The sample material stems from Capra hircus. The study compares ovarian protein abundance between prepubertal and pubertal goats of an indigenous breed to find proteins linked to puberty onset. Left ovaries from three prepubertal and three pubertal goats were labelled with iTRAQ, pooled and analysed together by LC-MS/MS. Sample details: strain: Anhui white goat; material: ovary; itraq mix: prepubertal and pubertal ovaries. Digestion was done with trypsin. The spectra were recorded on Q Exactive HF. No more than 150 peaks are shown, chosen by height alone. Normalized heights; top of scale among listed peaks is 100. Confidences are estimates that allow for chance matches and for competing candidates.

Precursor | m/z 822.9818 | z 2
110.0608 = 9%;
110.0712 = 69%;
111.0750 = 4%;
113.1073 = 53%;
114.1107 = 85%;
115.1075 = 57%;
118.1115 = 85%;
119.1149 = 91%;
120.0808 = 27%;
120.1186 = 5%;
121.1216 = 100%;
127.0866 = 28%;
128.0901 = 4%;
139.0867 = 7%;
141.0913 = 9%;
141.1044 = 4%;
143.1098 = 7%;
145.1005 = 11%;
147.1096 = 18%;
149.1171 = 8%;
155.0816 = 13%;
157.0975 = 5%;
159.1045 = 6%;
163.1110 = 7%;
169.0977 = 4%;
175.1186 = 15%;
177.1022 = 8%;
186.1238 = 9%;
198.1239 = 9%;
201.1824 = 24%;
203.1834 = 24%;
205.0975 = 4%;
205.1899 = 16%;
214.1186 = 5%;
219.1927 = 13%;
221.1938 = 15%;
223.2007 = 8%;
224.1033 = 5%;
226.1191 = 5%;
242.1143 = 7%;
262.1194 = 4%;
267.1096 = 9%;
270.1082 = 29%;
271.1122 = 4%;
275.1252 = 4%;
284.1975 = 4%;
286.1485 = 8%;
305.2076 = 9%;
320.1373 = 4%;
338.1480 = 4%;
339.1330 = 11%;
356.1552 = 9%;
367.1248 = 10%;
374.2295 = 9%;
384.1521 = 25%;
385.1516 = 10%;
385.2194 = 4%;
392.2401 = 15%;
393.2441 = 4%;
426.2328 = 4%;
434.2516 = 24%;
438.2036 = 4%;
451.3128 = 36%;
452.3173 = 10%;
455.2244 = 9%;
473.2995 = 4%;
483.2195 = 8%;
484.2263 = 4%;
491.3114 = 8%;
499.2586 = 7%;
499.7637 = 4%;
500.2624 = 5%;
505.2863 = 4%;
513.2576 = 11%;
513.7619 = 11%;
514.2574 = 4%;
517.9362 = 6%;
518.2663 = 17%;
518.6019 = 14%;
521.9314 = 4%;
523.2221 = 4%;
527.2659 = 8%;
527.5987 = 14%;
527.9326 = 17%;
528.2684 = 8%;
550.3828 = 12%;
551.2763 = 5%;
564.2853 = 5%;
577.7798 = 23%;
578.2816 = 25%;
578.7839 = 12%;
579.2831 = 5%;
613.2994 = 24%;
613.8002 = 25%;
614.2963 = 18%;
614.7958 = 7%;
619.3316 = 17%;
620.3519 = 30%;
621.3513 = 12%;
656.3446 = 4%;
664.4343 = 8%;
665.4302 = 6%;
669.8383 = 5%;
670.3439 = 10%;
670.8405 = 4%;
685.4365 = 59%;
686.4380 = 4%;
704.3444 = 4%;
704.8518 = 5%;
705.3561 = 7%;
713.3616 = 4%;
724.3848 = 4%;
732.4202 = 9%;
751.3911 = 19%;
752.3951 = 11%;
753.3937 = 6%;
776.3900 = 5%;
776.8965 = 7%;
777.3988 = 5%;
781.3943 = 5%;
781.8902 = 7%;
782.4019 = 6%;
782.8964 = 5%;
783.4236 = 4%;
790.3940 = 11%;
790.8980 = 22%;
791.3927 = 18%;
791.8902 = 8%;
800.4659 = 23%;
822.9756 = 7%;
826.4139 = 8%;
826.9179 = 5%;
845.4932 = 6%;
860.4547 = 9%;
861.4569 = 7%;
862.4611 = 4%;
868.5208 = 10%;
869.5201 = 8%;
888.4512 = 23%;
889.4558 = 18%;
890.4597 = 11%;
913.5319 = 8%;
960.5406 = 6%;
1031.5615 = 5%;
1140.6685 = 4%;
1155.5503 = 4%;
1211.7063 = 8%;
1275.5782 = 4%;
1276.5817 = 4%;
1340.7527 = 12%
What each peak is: 113.1073 -> reporter; 114.1107 -> reporter; 115.1075 -> reporter; 118.1115 -> reporter; 119.1149 -> reporter; 120.1186 -> reporter; 121.1216 -> reporter; 175.1186 -> y1; 286.1485 -> y2-NH3; 385.2194 -> y3-NH3; 434.2516 -> b1; 505.2863 -> b2; 619.3316 -> b3; 685.4365 -> y6; 686.4380 -> y6 M+1; 732.4202 -> b4; 783.4236 -> y7-NH3; 800.4659 -> y7; 822.9756 -> precursor^2+; 845.4932 -> b5; 913.5319 -> y8; 960.5406 -> b6; 1031.5615 -> b7; 1140.6685 -> y10; 1211.7063 -> y11
Sequence: [+304.2054]-EANLLN[+0.9840]AVIVQR (confidence 0.99)
Mods: an iTRAQ 8-plex tag on the N-terminus and deamidation on N6 | Molecular formula: C65[13C]7H125N20[15N]O22 | Theoretical neutral mass: 1643.9513 Da | Explained intensity: 35% | Cleavages seen: 8 of 11 | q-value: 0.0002